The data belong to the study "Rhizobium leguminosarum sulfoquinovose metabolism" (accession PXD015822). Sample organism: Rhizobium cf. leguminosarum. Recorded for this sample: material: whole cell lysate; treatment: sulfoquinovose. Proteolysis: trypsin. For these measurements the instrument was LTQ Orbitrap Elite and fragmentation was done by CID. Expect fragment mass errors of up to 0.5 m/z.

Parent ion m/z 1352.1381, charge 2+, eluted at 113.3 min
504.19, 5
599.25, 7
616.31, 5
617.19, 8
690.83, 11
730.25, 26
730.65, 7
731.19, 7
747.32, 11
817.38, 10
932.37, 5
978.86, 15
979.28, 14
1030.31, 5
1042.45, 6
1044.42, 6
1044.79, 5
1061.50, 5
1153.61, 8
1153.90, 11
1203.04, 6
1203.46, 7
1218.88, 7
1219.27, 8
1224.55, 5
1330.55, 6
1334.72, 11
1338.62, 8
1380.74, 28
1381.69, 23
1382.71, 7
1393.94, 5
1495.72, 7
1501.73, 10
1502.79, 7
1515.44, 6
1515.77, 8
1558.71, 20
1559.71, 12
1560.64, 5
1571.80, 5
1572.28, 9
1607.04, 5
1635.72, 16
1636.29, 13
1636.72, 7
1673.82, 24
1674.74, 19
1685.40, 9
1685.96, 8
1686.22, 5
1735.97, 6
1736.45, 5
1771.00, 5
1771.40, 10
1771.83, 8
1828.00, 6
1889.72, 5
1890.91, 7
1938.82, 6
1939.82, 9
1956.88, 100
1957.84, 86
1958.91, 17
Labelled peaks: 504.19: y4, 599.25: b6-NH3, 616.31: b6, 617.19: y5, 730.25: b7-NH3, 747.32: b7, 817.38: y7, 932.37: y8, 978.86: y16^2+, 1061.50: y9, 1153.90: y19^2+, 1203.04: y20^2+, 1224.55: y10, 1338.62: y11, 1501.73: y12, 1502.79: y12 M+1, 1558.71: y13, 1559.71: y13 M+1, 1673.82: y14, 1674.74: y14 M+1, 1771.83: b15, 1938.82: y16-H2O, 1939.82: y16-NH3, 1956.88: y16, 1957.84: y16 M+1
First choice: NALVAFMPWN(deam)GYNYEDSILLSER
Confidence: very likely
Alternatives: none found
Chemical formula: C123H179N29O38S; Monoisotopic mass: 2702.2687 Da; Matched intensity: 56%; Bonds covered: 14 of 22; Stretches of unproven order: N1-L3, A5-F6, P8-W9, S17-I18, L20-R23